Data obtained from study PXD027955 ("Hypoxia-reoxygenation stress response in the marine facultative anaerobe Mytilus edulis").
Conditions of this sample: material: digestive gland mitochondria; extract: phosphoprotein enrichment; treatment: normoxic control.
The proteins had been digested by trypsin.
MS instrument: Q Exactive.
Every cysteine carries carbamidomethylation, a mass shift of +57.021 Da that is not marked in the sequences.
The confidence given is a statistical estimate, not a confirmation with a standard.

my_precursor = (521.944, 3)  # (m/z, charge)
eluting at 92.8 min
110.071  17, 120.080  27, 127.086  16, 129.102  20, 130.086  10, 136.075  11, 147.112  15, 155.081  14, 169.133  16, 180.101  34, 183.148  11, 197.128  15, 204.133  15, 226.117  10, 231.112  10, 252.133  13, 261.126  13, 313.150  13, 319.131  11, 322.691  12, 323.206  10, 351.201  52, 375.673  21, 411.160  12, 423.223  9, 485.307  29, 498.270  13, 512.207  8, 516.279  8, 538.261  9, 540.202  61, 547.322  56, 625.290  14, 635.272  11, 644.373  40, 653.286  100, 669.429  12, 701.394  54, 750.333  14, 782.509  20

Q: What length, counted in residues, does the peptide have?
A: 15 amino acid residues.

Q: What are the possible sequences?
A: DGTHELPIGPPVFGK (0.99)

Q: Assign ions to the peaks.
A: 110.071 = immonium H; 120.080 = immonium F; 127.086 = internal GP-CO; 129.102 = y1-H2O; 130.086 = y1-NH3; 147.112 = y1; 155.081 = internal GP; 169.133 = internal PV-CO; 197.128 = internal PV; 204.133 = y2; 252.133 = internal GPP; 322.691 = y6++; 351.201 = y3; 375.673 = b7++; 411.160 = b4; 498.270 = internal PPVFG; 512.207 = a5; 540.202 = b5; 547.322 = y5; 625.290 = a6; 635.272 = b6-H2O; 644.373 = y6; 653.286 = b6; 701.394 = y7; 750.333 = b7

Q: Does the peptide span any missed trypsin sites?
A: It has none.